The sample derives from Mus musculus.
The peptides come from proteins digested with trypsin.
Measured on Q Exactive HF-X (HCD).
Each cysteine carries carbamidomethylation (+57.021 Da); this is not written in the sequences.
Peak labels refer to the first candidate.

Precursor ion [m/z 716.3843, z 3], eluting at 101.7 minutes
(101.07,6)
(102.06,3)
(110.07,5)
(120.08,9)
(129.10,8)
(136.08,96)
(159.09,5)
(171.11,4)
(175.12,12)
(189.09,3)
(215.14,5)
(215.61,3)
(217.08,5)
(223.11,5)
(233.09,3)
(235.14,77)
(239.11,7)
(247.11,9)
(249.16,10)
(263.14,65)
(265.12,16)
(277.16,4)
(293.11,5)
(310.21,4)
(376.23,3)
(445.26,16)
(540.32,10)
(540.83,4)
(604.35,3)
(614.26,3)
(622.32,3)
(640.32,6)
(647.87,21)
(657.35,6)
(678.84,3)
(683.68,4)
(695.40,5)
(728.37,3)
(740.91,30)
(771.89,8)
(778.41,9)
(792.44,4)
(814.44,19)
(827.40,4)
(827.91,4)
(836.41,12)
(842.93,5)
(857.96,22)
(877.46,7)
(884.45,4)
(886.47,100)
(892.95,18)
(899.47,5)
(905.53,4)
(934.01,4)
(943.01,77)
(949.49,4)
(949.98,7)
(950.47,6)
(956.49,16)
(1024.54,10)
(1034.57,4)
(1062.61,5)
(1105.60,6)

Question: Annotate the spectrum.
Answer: 101.07 Q immonium, 120.08 F immonium, 136.08 Y immonium, 159.09 W immonium, 171.11 int IG, 175.12 y1, 235.14 a2, 249.16 int YI-28, 263.14 b2, 277.16 int YI, 310.21 int LVP, 445.26 y3, 540.32 y9^2+, 604.35 y10^2+, 640.32 y5-17, 647.87 y11^2+, 657.35 y5, 740.91 y12^2+, 814.44 y13^2+, 857.96 y14^2+, 877.46 y15-18^2+, 886.47 y15^2+, 934.01 y16-18^2+, 943.01 y16^2+, 1024.54 y17^2+, 1062.61 y9-17

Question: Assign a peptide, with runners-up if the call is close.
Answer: VYIGSFWSQPLLVPDNRR 0.99
Probably co-isolated: LTLAELNQVLYR/2 at m/z 716.91, with 215.14 b2, 792.44 y6, 905.53 y7, 1034.57 y8, 1105.60 y9